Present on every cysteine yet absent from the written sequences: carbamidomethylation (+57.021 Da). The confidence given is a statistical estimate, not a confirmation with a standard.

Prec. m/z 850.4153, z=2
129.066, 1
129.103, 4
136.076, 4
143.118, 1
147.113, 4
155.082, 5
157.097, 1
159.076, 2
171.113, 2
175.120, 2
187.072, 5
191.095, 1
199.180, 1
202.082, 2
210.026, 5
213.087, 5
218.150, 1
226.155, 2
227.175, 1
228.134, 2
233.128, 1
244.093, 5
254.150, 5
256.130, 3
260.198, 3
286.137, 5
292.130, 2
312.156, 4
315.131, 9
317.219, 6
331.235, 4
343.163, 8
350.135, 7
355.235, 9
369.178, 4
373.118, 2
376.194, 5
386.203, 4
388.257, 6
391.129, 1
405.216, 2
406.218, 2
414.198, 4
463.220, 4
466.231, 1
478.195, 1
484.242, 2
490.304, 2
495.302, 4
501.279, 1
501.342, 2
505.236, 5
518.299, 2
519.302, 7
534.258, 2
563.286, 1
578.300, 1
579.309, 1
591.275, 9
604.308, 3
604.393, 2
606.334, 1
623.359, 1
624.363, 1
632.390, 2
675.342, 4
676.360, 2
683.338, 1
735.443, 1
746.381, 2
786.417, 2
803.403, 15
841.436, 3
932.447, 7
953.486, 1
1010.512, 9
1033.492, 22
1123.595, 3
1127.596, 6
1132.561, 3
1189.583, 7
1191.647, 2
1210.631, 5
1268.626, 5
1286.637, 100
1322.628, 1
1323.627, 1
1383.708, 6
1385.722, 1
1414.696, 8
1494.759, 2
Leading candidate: DAVGAPGVTEGAAVESGGR 99%
Modified residues: none
Calculated mass: 1698.8173 Da
Error: -0.7 ppm
Share of listed intensity explained: 57%
From protein: Fatty acyl-CoA reductase (acr2, A0ABY3YXS5)
Organism: Streptomyces rimosus
Fragment annotation:
mz,ion
129.066,GA internal
129.103,VG-CO internal
143.118,AV-CO internal
155.082,PG internal
157.097,VG internal
159.076,a2
171.113,AV internal
175.120,y1
187.072,b2
202.082,SGG internal
228.134,AVG internal
254.150,PGV internal
286.137,b3
343.163,b4
376.194,y4
386.203,a5
414.198,b5
484.242,PGVTE internal
505.236,y5
604.308,y6
675.342,y7
746.381,y8
803.403,y9
932.447,y10
1033.492,y11
1132.561,y12
1189.583,y13
1268.626,y14-H2O
1286.637,y14
1414.696,y16

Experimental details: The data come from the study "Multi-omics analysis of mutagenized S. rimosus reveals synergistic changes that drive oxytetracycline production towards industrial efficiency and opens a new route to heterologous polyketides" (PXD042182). Organism: Streptomyces rimosus subsp. rimosus. Sample conditions: material: cells. Digestion was done with trypsin. Mass spectrometer used: Q Exactive HF. Peaks come from MaxQuant's processed lists, in which most multiply charged fragments are given as 1+.